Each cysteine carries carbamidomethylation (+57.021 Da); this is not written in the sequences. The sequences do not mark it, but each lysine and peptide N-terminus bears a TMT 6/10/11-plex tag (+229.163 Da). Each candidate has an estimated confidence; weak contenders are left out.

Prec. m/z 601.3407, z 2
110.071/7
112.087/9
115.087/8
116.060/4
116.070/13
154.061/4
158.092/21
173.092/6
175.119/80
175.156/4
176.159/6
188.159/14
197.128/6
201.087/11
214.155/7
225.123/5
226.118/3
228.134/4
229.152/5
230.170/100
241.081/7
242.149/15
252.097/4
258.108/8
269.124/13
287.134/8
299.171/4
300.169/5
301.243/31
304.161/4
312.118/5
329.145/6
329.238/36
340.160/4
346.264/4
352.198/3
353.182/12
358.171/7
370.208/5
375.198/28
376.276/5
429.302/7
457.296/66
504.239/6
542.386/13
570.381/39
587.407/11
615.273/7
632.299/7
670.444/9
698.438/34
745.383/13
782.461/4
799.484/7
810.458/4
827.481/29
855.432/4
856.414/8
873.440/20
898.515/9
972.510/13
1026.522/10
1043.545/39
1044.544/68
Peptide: VQLQEAER
Confidence: 0.99
Modifications: only the fixed ones
Elemental formula: C48[13C]4H89N14[15N]O17
Monoisotopic mass: 1200.6665 Da
Cleavages seen: 7 of 7
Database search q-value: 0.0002
Source protein: Kinectin (KTN1, Q86UP2)
Residues: 488-495
Measured neutral mass: 1200.667 Da
Residues whose order the peaks leave open: none
Labelled peaks:
110.071/7 (unknown)
112.087/9 (R-17 immonium)
115.087/8 (unknown)
116.060/4 (unknown)
116.070/13 (unknown)
154.061/4 (unknown)
158.092/21 (y1-17)
173.092/6 (int(EA-28))
175.119/80 (y1)
175.156/4 (unknown)
176.159/6 (unknown)
188.159/14 (unknown)
197.128/6 (unknown)
201.087/11 (int(EA))
214.155/7 (int(QL-28))
225.123/5 (unknown)
226.118/3 (unknown)
228.134/4 (unknown)
229.152/5 (unknown)
230.170/100 (whole tag)
241.081/7 (unknown)
242.149/15 (int(QL))
252.097/4 (unknown)
258.108/8 (int(QE))
269.124/13 (unknown)
287.134/8 (y2-17)
299.171/4 (unknown)
300.169/5 (unknown)
301.243/31 (a1)
304.161/4 (y2)
312.118/5 (unknown)
329.145/6 (int(QEA))
329.238/36 (b1)
340.160/4 (unknown)
346.264/4 (unknown)
352.198/3 (unknown)
353.182/12 (unknown)
358.171/7 (y3-17)
370.208/5 (int(QLQ))
375.198/28 (y3)
376.276/5 (unknown)
429.302/7 (a2)
457.296/66 (b2)
504.239/6 (y4)
542.386/13 (a3)
570.381/39 (b3)
587.407/11 (unknown)
615.273/7 (y5-17)
632.299/7 (y5)
670.444/9 (a4)
698.438/34 (b4)
745.383/13 (y6)
782.461/4 (unknown)
799.484/7 (a5)
810.458/4 (b5-17)
827.481/29 (b5)
855.432/4 (y7-18)
856.414/8 (y7-17)
873.440/20 (y7)
898.515/9 (b6)
972.510/13 (unknown)
1026.522/10 (unknown)
1043.545/39 (unknown)
1044.544/68 (unknown)

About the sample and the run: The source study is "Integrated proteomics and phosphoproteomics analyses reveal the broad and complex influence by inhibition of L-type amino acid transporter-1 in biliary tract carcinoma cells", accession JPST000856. The biological material was derived from Homo sapiens. Experimental condition: strain: KKU-213; material: biliary tract cancer cells; extract: whole proteome. Protease used: trypsin. Acquisition was done on Q Exactive.